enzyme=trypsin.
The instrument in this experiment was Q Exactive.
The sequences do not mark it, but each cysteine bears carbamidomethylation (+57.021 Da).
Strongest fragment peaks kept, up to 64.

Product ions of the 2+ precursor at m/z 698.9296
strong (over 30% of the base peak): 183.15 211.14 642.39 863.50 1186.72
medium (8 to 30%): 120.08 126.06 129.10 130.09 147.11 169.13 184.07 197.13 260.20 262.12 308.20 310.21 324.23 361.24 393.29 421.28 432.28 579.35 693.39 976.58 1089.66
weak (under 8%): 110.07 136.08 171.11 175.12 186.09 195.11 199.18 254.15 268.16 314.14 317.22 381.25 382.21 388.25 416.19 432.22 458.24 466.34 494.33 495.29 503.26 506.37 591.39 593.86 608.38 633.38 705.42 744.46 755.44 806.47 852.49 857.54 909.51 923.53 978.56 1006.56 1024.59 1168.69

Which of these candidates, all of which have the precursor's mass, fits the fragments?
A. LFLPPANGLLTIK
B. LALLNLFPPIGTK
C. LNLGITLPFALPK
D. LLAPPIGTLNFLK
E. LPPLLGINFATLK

E, LPPLLGINFATLK. Looking at matched b and y ions, we get 5 for A, 2 for B, 2 for C, 3 for D and 17 for E.

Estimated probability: 0.99
Fragment assignments:
y1 147.11
y2 260.20
y3 361.24
y4 432.28
y5 579.35
y6 693.39
y7 806.47
y8 863.50
y9 976.58
y10 1089.66
y11 1186.72
y11++ 593.86
y12++ 642.39
b2 211.14
b3 308.20
b4 421.28
b6 591.39
y1-H2O 129.10
y1-NH3 130.09
y12-H2O++ 633.38
a2 183.15
a4 393.29
int LG 171.11
int PP 195.11
int NF 262.12
int PLL 324.23
int PLLG 381.25
int GINF 432.22
int PLLGI 494.33
int PLLGIN 608.38
imm F 120.08